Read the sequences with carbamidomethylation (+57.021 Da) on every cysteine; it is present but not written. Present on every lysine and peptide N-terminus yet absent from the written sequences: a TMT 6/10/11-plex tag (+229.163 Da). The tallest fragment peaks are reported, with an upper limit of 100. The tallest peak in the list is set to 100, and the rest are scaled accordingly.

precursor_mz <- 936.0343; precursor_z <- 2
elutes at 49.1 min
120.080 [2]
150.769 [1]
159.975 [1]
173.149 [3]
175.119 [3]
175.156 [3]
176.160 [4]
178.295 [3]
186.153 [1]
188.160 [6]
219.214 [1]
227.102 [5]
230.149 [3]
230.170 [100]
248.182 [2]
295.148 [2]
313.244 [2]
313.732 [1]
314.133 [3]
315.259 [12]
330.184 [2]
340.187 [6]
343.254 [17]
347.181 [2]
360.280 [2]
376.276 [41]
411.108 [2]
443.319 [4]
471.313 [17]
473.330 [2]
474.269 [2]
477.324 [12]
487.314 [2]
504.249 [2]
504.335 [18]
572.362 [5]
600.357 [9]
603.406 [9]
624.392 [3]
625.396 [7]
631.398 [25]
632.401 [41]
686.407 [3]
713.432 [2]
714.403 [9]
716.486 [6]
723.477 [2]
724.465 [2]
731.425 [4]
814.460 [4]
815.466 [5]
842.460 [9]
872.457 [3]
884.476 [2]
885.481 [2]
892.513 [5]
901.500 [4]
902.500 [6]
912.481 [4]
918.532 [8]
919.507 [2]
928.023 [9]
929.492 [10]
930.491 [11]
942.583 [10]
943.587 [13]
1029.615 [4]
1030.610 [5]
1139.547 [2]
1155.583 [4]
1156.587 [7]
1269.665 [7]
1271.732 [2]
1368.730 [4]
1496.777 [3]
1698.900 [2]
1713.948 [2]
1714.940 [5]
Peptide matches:
#1 LQENQSPELVQK, probability 0.99
Intensity explained: 57%
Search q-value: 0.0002
Taxon: Mus musculus
Stretches of unproven order: P7-E8
Ions assigned: 230.17 (cleaved tag), 314.13 (SPE internal), 315.26 (a1), 340.19 (PEL internal), 343.25 (b1), 376.28 (y1), 443.32 (a2), 471.31 (b2), 487.31 (y2-NH3), 504.34 (y2), 572.36 (a3), 600.36 (b3), 603.41 (y3), 686.41 (a4), 714.40 (b4), 716.49 (y4), 814.46 (a5), 842.46 (b5), 901.50 (a6), 929.49 (b6), 930.49 (b6 iso1), 942.58 (y6), 1029.62 (y7), 1030.61 (y7 iso1), 1155.58 (b8), 1271.73 (y9)

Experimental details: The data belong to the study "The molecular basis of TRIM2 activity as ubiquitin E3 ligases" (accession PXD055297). Species in the dataset: Homo sapiens and Mus musculus. Sample details: method: TMT isobaric labelling, high pH reversed-phase fractionation, nanoLC-MS/MS DDA; fraction: fraction 10. Protease: trypsin. Which fragmentation method? HCD.